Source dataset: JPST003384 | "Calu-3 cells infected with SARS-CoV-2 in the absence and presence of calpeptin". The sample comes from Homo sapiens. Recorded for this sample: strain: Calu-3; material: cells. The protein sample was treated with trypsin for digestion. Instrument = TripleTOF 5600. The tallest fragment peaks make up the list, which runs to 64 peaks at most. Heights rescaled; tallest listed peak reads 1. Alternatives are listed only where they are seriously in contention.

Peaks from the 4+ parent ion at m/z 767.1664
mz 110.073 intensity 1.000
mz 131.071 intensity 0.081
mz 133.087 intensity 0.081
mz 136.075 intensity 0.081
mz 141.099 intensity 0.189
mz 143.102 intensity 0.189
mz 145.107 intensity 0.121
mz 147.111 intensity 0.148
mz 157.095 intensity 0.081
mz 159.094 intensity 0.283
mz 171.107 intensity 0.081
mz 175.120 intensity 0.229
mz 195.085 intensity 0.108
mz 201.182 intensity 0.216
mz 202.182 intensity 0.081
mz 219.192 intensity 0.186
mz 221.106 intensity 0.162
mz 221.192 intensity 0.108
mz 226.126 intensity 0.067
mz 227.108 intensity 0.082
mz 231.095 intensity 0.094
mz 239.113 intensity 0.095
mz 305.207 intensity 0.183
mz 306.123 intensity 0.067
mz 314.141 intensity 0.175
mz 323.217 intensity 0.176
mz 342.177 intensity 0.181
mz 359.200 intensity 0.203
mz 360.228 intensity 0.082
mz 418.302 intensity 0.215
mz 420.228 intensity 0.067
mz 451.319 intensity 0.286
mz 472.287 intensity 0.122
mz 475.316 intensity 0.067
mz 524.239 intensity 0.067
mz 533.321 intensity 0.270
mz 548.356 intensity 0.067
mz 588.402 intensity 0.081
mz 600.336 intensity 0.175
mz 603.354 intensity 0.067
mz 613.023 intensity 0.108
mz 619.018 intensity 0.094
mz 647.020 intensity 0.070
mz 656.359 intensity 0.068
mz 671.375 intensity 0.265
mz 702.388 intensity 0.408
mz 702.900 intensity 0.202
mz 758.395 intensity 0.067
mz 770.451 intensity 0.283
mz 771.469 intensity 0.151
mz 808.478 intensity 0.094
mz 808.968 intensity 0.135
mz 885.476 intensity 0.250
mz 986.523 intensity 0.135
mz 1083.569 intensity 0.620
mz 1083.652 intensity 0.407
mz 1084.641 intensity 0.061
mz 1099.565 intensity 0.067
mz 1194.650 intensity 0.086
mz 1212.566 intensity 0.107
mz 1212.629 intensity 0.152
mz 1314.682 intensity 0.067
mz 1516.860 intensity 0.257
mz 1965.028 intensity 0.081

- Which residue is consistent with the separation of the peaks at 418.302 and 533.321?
  The interval measures 115.019 and matches aspartate (D), residue mass 115.027.

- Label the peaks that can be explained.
  175.120,y1
359.200,y3
472.287,y4
600.336,y5
671.375,y6
770.451,y7
885.476,y8
986.523,y9
1083.569,y10
1212.629,y11
418.302,b1
533.321,b2
702.388,b9 2+
1516.860,b10
808.478,b11 2+
342.177,y3-NH3
1965.028,b14-H2O
231.095,int ET
239.113,int HT
110.073,Imm-H

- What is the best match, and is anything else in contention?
  * [iTRAQ8plex]-LDLERETIELVHTEPTDVAQLPSR, firm

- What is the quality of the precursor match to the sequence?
  The calculated value is m/z 767.1660, and the resulting error is +0.6 ppm.

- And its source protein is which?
  Twinfilin-2 (TWF2, Q6IBS0), residues 205 to 228.

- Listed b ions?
  b1, b2, b9, b10 and b11.